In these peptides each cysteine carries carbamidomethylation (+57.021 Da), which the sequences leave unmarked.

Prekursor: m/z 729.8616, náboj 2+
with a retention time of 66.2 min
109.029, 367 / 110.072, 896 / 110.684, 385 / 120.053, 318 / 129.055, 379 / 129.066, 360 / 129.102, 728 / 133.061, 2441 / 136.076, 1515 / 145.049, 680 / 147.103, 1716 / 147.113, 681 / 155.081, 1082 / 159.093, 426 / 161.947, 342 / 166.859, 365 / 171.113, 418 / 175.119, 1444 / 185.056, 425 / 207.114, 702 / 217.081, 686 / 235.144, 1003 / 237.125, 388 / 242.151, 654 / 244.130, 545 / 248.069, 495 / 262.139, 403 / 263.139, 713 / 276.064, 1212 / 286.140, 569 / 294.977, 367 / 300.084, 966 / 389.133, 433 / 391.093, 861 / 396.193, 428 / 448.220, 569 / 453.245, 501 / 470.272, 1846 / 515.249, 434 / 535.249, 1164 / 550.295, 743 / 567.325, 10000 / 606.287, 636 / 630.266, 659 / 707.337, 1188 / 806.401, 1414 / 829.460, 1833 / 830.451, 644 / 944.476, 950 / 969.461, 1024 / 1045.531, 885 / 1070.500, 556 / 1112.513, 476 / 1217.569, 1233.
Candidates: {"AGLGDTDVYPPPTR": "very likely, 90%"}
Error: -4.4 ppm
Bond coverage: 8 of 13
Source protein: Uncharacterized protein (CHLRE_03g199871v5, A0A2K3DZJ7)
Position in protein: 939-952
Precursor neutral mass: 1457.709 Da
Order not fixed by the main ion series: A1-G2, G4-D5, V8-Y9, P11-T13
Peaks accounted for: 129.066 b2, 136.076 imm Y, 171.113 internal-GL, 175.119 y1, 217.081 internal-DT, 235.144 internal-VY-28, 242.151 b3, 263.139 internal-VY, 286.140 internal-LGD, 389.133 internal-GDTD, 396.193 b5-18, 453.245 y4-17, 470.272 y4, 515.249 b6, 550.295 y5-17, 567.325 y5, 630.266 b7, 829.460 y7, 944.476 y8, 1045.531 y9, 1217.569 y11
Likely also present: DCDTYVTASWDK (2+, m/z 730.81): 147.113 y1, 262.139 y2, 276.064 b2, 391.093 b3, 448.220 y3, 535.249 y4, 606.287 y5, 707.337 y6, 806.401 y7, 969.461 y8

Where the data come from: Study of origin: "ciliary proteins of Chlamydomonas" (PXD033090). The biological material was derived from Chlamydomonas reinhardtii. The sample: strain: 21gr (CC-1690, mt+); genotype: wild type; material: cilia. Proteins were cut into peptides with trypsin. MS instrument: Q Exactive HF | fragmentation: HCD.